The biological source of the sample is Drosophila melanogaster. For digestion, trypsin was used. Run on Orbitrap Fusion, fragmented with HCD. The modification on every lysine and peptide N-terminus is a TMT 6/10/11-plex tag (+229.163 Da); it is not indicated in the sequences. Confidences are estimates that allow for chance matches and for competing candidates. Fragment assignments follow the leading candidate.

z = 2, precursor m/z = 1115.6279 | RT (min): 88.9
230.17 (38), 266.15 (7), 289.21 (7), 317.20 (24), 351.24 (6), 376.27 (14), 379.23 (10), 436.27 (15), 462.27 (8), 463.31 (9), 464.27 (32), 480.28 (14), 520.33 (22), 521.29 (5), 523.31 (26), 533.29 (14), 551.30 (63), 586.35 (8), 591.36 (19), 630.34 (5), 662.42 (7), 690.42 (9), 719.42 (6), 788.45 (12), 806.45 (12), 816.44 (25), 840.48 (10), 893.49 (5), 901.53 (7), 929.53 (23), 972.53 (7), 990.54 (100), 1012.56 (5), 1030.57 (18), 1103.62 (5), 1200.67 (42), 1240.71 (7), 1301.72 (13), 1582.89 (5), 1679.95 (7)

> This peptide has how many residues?
18 residues in total.

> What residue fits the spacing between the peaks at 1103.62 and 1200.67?
The two peaks differ by 97.05; this matches proline (P), residue mass 97.05.

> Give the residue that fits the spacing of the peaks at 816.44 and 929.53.
Gap of 113.09 observed, consistent with residue mass 113.08 for leucine or isoleucine (L/I).

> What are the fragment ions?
{"376.27": "y1 +K", "463.31": "y2 +S", "520.33": "y3 +G", "591.36": "y4 +A", "719.42": "y5 +Q", "806.45": "y6 +S", "893.49": "y7 +S", "990.54": "y8 +P", "1103.62": "y9 +I", "1200.67": "y10 +P", "1301.72": "y11 +T", "1582.89": "y14 +PAL", "1679.95": "y15 +P", "840.48": "y15^2+", "317.20": "b1 +S", "464.27": "b2 +F", "551.30": "b3 +S", "816.44": "b6 +PPA", "929.53": "b7 +L", "1030.57": "b8 +T", "1240.71": "b10 +PI", "788.45": "y6-18", "972.53": "y8-18", "533.29": "b3-18", "630.34": "b4-18", "1012.56": "b8-18", "289.21": "a1", "436.27": "a2", "523.31": "a3", "901.53": "a7", "266.15": "PPA internal", "379.23": "PPAL internal", "480.28": "PPALT internal", "230.17": "intact tag"}

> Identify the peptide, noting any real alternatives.
SFSPPALTPIPSSQAGSK (near certain)